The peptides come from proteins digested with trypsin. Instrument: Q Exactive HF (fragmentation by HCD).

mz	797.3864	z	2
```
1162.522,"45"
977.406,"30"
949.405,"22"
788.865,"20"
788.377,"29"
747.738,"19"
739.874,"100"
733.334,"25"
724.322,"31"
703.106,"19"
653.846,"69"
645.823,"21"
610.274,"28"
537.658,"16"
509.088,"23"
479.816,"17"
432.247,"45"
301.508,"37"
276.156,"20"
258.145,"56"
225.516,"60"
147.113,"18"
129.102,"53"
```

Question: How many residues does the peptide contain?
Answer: Residues: 14.

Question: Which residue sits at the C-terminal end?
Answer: Residue: lysine (K).

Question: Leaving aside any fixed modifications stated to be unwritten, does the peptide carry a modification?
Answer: None.

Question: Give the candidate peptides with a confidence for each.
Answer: {"DGDQNRYQGKGVEK": 0.99}

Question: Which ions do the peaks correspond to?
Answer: 129.102 (y1-H2O), 147.113 (y1), 258.145 (y2-H2O), 276.156 (y2), 432.247 (y4), 610.274 (b11++), 653.846 (y11++), 724.322 (b13++), 739.874 (y13++), 788.377 (p-H2O++), 788.865 (p-NH3++), 949.405 (a8), 977.406 (b8), 1162.522 (b10)

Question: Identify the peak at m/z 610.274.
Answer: m/z 610.274 is due to b11++, that is, the first 11 residues (DGDQNRYQGKG), charge 2+.

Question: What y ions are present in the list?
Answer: y1, y2, y4, y11 and y13.

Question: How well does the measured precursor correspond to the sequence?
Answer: Calculation gives m/z 797.3844, hence an error of +2.5 ppm.

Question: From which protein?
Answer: Enolase (eno, A0ABY6I711), residues 55 to 68.